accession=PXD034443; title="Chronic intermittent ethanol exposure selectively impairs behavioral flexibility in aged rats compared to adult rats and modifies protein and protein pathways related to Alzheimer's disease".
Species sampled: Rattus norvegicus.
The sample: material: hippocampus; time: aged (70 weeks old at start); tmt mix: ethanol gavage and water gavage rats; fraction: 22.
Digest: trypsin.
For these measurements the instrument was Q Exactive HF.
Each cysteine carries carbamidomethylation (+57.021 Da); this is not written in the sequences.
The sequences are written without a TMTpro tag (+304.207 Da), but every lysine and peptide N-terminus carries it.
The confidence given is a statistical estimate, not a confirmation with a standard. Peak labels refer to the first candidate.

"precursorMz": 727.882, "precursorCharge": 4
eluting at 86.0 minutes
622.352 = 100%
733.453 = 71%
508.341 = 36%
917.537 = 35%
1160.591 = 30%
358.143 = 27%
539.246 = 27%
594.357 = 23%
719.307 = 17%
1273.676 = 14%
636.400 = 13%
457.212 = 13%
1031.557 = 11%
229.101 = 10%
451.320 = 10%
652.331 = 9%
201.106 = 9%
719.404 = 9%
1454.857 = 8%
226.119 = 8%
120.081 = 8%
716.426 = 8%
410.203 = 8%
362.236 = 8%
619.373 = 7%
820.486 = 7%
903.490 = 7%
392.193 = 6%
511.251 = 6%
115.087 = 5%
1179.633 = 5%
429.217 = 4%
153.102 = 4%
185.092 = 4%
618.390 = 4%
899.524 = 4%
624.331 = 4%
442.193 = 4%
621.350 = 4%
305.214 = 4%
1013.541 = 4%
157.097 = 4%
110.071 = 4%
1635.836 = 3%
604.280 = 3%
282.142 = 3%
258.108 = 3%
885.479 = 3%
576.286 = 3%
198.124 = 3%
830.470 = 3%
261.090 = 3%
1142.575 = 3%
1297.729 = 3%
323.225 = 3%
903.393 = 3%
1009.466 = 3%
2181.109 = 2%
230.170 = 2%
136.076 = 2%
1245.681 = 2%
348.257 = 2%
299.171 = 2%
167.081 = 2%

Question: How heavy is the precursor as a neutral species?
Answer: 2907.499 Da; that is (m/z − 1.00728) times 4.

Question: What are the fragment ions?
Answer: 451.32 -> y1 | 508.34 -> y2 | 636.40 -> y3 | 733.45 -> y4 | 820.49 -> y5 | 917.54 -> y6 | 1179.63 -> y8 | 1635.84 -> y12 | 362.24 -> b1 | 622.35 -> b3 | 719.40 -> b4 | 903.49 -> b6 | 1031.56 -> b7 | 1160.59 -> b8 | 1273.68 -> b9 | 618.39 -> y3-H2O | 619.37 -> y3-NH3 | 716.43 -> y4-NH3 | 899.52 -> y6-H2O | 885.48 -> b6-H2O | 1013.54 -> b7-H2O | 1142.58 -> b8-H2O | 594.36 -> a3 | 1245.68 -> a9 | 157.10 -> internal PS-CO | 167.08 -> internal PS-H2O | 185.09 -> internal PS | 198.12 -> internal PQ-CO | 201.11 -> internal PM-CO | 226.12 -> internal PQ | 229.10 -> internal PM | 258.11 -> internal QE | 261.09 -> internal ME | 282.14 -> internal PPS | 358.14 -> internal PME | 410.20 -> internal PPSQ | 442.19 -> internal PSQE | 457.21 -> internal PMEV | 539.25 -> internal PPSQE | 604.28 -> internal PMEVF | 652.33 -> internal PPSQEI | 719.31 -> internal PMEVFD | 120.08 -> F immonium | 136.08 -> Y immonium | 305.21 -> intact tag

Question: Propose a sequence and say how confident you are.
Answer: GPYPPSQEIPMEVFDPSPQGK [99%]